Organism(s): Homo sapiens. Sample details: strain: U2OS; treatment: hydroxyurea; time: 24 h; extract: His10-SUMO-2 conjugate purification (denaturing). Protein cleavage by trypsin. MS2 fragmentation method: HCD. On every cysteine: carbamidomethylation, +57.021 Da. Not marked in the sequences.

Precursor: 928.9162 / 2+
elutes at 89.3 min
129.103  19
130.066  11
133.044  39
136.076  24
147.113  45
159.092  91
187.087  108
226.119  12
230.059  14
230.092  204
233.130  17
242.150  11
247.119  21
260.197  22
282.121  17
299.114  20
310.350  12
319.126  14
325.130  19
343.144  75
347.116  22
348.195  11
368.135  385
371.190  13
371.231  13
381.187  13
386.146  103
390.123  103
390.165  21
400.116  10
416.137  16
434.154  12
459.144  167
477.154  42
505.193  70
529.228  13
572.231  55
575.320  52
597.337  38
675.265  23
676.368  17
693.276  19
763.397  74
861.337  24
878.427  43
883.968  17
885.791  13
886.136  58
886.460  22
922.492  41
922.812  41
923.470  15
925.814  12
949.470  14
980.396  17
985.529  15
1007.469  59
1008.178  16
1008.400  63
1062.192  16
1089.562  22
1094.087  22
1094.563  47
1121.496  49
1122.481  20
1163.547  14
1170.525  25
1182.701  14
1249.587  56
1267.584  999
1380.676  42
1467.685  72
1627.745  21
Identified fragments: 1267.584 -> y(10), 230.092 -> b(1), 459.144 -> b(3)-H2O, 390.123 -> b(2), 159.092 -> Imm-W, 763.397 -> y(6), 505.193 -> internal-PYED, 1007.469 -> y(8), 1249.587 -> y(10)-H2O, 572.231 -> b(4)-H2O, 575.320 -> y(4), 147.113 -> y(1), 878.427 -> y(7), 477.154 -> b(3), 1380.676 -> y(11), 133.044 -> Imm-C(cam), 1170.525 -> y(9), 136.076 -> Imm-Y, 260.197 -> y(2), 1627.745 -> y(13), 390.165 -> internal-PYE, 693.276 -> internal-PYEDST, 129.103 -> y(1)-H2O, 676.368 -> y(5), 371.231 -> y(3)-H2O
Proposed sequence: (+43.01)-WCSLPYEDSTWELK
Assignment confidence: high
Intensity explained: 58%